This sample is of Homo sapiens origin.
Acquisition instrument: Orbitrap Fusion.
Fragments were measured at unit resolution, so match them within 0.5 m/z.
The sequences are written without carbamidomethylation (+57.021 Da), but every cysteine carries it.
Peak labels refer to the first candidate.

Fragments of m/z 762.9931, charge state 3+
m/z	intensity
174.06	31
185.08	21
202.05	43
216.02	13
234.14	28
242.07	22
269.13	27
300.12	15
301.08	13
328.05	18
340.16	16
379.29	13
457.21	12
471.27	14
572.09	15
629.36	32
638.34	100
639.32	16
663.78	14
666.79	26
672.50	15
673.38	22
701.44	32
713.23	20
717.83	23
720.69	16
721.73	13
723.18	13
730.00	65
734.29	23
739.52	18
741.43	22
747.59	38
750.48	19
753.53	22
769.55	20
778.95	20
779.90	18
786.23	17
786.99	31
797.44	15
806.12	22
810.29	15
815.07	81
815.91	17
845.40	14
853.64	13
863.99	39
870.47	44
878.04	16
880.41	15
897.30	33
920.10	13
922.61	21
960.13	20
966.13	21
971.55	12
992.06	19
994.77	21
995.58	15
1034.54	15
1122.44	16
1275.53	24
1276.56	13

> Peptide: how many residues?
Residue count: 23.

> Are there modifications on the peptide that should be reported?
Yes - phosphorylation on S11 and a heavy SILAC label on K23.

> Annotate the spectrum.
269.13 → y2+ +NK[+8.0142]
340.16 → y3+ +A
471.27 → y4+ +M
673.38 → y6+ +TT
810.29 → y7+ +H
897.30 → y8+ +S
1034.54 → y9+ +H
1275.53 → y12+ +PGS
638.34 → y12++
750.48 → y14++ +GS[+79.9663]
778.95 → y15++ +G
863.99 → y17++ +GL
971.55 → y19++ +SQ
202.05 → b2+ +NS
845.40 → b10+
739.52 → b16++
880.41 → y8-NH3+
629.36 → y12-H2O++
701.44 → y14-H3PO4++
741.43 → y14-H2O++
815.07 → y17-H3PO4++
922.61 → y19-H3PO4++
242.07 → b3-NH3+
328.05 → b4-H2O+
174.06 → a2+
966.13 → y20-H3PO4++ or b20-NH3++
1276.56 → y12+ M+1

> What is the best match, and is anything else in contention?
NSGSSQGLGGS[+79.9663]PGSHSHTTMANK[+8.0142], very strong

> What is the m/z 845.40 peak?
m/z 845.40 is b10+: the first 10 residues (NSGSSQGLGG), charge 1+.

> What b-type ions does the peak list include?
b2, b10 and b16.

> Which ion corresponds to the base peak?
m/z 638.34, ion y12++, the last 12 residues (PGSHSHTTMANK), charge 2+.